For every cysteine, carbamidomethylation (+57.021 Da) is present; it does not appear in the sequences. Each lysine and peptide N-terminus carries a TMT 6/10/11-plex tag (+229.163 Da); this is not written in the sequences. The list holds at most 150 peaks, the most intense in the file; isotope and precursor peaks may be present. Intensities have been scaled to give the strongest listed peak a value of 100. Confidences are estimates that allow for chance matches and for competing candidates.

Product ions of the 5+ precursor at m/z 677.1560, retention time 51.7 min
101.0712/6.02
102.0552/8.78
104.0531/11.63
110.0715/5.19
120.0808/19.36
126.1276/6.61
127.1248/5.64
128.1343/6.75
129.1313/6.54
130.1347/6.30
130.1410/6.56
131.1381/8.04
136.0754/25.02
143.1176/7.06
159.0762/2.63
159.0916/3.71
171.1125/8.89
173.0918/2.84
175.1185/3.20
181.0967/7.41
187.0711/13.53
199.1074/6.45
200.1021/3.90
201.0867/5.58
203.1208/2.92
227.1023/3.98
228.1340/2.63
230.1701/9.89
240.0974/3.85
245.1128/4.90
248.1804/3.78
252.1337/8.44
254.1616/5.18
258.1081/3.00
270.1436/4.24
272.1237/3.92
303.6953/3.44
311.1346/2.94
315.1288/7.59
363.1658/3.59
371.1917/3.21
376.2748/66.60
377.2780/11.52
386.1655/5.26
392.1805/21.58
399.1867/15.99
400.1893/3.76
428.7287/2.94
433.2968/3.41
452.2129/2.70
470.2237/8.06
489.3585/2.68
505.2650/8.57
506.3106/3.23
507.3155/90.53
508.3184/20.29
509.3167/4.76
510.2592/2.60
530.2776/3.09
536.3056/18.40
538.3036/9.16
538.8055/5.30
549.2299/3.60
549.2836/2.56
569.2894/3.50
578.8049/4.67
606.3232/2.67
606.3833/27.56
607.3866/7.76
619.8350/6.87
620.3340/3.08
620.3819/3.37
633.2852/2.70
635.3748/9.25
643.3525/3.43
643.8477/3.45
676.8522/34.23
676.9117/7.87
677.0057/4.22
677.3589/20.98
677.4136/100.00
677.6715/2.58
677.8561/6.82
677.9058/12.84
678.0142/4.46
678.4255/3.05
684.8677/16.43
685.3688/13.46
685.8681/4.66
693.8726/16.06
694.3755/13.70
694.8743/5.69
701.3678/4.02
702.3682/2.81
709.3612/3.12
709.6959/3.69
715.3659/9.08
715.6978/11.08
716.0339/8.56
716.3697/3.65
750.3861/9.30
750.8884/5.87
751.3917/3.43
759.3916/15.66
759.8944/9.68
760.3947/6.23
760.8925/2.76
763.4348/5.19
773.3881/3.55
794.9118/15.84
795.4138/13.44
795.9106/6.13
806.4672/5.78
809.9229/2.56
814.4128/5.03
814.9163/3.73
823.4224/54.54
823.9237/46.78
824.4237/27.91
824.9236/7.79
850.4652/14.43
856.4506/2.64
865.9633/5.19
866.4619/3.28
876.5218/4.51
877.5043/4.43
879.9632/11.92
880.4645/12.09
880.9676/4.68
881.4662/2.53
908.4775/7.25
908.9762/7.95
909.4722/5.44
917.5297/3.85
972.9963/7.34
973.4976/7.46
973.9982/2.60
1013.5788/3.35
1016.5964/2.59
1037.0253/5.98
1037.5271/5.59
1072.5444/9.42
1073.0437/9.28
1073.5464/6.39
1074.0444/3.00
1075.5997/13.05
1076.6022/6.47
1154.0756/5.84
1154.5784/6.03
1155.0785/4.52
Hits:
1. VFVGMLHGGTGTMAGLGEQAYPTAEAVMK - 99%
PTMs: only the fixed ones
Elemental formula: C144[13C]8H243N35[15N]2O43S3
Precursor error: +2.9 ppm
Share of listed intensity explained: 71%
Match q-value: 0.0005
From protein: Adenylosuccinate lyase (DQK91_02565, A0A6P1ZM09)
Residues: 188-216
Stretches of unproven order: V1-M5, G8-G11, P22-T23, E25-A26
Fragment assignments: 507.32 (y2), 376.27 (y1), 823.42 (b15^2), 823.92 (b15^2 isotope), 824.42 (b15^2 2nd isotope), 606.38 (y3), 136.08 (Y immonium), 508.32 (y2 isotope), 120.08 (F immonium), 684.87 (b12-18^2), 693.87 (b12^2), 399.19 (int PTAE), 794.91 (b14^2), 759.39 (b13^2), 694.38 (b12^2 isotope), 187.07 (int GE), 685.37 (b12-18^2 isotope), 795.41 (b14^2 isotope), 1075.60 (y8), 880.46 (b16^2 isotope), 879.96 (b16^2), 104.05 (M immonium), 377.28 (y1 isotope), 230.17 (whole tag), 759.89 (b13^2 isotope), 1072.54 (b20^2), 750.39 (b13-18^2), 1073.04 (b20^2 isotope), 538.30 (y8^2), 171.11 (int GL), 102.06 (E immonium), 252.13 (int PTA-18), 470.22 (int PTAEA), 131.14 (reporter ion), 908.98 (b17^2 isotope), 824.92 (b15^2 3rd isotope), 607.39 (y3 isotope), 315.13 (int GEQ), 973.50 (b18^2 isotope), 181.10 (int PT-18), 973.00 (b18^2), 908.48 (b17^2), 143.12 (int GL-28), 619.84 (y9^2), 128.13 (reporter ion), 126.13 (reporter ion), 130.14 (reporter ion), 129.13 (reporter ion), 1076.60 (y8 isotope), 199.11 (int PT), 1073.55 (b20^2 2nd isotope), 130.13 (reporter ion), 760.39 (b13^2 2nd isotope), 795.91 (b14^2 2nd isotope), 1154.58 (b21^2 isotope), 101.07 (Q immonium), 1037.03 (b19^2), 750.89 (b13-18^2 isotope), 1154.08 (b21^2), 806.47 (y5), 694.87 (b12^2 2nd isotope), 127.12 (reporter ion), 1037.53 (b19^2 isotope), 201.09 (int AE), 909.47 (b17^2 2nd isotope), 538.81 (y8^2 isotope), 386.17 (int GEQA), 110.07 (H immonium), 763.43 (b5), 254.16 (y2^2), 814.41 (b15-18^2), 509.32 (y2 2nd isotope), 880.97 (b16^2 2nd isotope), 685.87 (b12-18^2 2nd isotope), 1155.08 (b21^2 2nd isotope), 876.52 (b6), 877.50 (y6), 270.14 (int PTA), 272.12 (int AEA), 200.10 (int QA), 240.10 (int EQ-18), 400.19 (int PTAE isotope), 814.92 (b15-18^2 isotope), 363.17 (int QAY), 569.29 (int PTAEAV), 303.70 (y3^2), 751.39 (b13-18^2 2nd isotope), 643.35 (b11^2), 1013.58 (b7), 371.19 (int AEAV), 620.33 (y9^2 isotope), 1074.04 (b20^2 3rd isotope), 258.11 (int EQ), 173.09 (int TA), 760.89 (b13^2 3rd isotope), 228.13 (int GLG), 159.08 (int GT), 974.00 (b18^2 2nd isotope), 881.47 (b16^2 3rd isotope)

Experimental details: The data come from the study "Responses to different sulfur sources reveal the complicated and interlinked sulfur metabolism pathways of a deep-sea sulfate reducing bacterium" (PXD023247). The specimen is from Oceanidesulfovibrio marinus. Experimental condition: run type: fraction series; strain: CS1; material: cells. Enzyme used for proteolysis: trypsin. Precursors were fragmented using HCD; instrument: Q Exactive Plus.